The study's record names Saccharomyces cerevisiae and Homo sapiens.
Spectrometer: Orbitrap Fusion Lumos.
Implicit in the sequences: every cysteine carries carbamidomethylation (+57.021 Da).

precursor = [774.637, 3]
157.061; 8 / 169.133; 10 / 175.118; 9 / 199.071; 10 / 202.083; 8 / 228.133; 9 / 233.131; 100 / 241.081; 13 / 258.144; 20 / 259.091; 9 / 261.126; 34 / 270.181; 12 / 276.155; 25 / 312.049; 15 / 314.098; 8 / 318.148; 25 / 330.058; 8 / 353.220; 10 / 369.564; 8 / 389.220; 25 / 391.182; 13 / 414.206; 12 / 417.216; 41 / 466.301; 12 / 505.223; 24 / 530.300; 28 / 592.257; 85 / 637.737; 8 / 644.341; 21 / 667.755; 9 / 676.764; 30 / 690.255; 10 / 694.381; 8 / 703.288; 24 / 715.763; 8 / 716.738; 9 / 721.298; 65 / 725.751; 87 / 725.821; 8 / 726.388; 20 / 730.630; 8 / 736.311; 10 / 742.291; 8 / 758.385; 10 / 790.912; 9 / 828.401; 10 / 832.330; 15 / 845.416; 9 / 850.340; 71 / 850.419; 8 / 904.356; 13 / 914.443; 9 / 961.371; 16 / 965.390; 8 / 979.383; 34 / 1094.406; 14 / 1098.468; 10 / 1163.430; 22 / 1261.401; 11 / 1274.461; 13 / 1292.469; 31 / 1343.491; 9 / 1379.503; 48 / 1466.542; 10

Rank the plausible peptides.
M[Oxidation]IGVLNNSSES[Phospho]DEEESNDEK, probability 0.90; M[Oxidation]IGVLNNSS[Phospho]ESDEEESNDEK, probability 0.05

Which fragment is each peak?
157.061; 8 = ? / 169.133; 10 = ? / 175.118; 9 = ? / 199.071; 10 = ? / 202.083; 8 = internal NS / 228.133; 9 = internal LN / 233.131; 100 = a2 / 241.081; 13 = internal EE-H2O / 258.144; 20 = y2-H2O / 259.091; 9 = internal EE / 261.126; 34 = b2 / 270.181; 12 = internal IGV / 276.155; 25 = y2 / 312.049; 15 = ? / 314.098; 8 = ? / 318.148; 25 = b3 / 330.058; 8 = ? / 353.220; 10 = b4-CH4SO / 369.564; 8 = ? / 389.220; 25 = a4 / 391.182; 13 = y3 / 414.206; 12 = ? / 417.216; 41 = b4 / 466.301; 12 = b5-CH4SO / 505.223; 24 = y4 / 530.300; 28 = b5 / 592.257; 85 = y5 / 637.737; 8 = ? / 644.341; 21 = b6 / 667.755; 9 = ? / 676.764; 30 = ? / 690.255; 10 = y12-H3PO4 2+ / 694.381; 8 = b7-CH4SO / 703.288; 24 = y6-H2O / 715.763; 8 = ? / 716.738; 9 = ? / 721.298; 65 = y6 / 725.751; 87 = ? / 725.821; 8 = ? / 726.388; 20 = ? / 730.630; 8 = ? / 736.311; 10 = ? / 742.291; 8 = ? / 758.385; 10 = b7 / 790.912; 9 = ? / 828.401; 10 = ? / 832.330; 15 = y7-H2O / 845.416; 9 = b8 / 850.340; 71 = y7 / 850.419; 8 = ? / 904.356; 13 = y16-H3PO4 2+ / 914.443; 9 = b9-H2O / 961.371; 16 = y8-H2O / 965.390; 8 = ? / 979.383; 34 = y8 / 1094.406; 14 = y9 / 1098.468; 10 = ? / 1163.430; 22 = y10-H3PO4 / 1261.401; 11 = y10 / 1274.461; 13 = ? / 1292.469; 31 = y11-H3PO4 / 1343.491; 9 = ? / 1379.503; 48 = y12-H3PO4 / 1466.542; 10 = y13-H3PO4

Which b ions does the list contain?
b2, b3, b4, b5, b6, b7 and b8.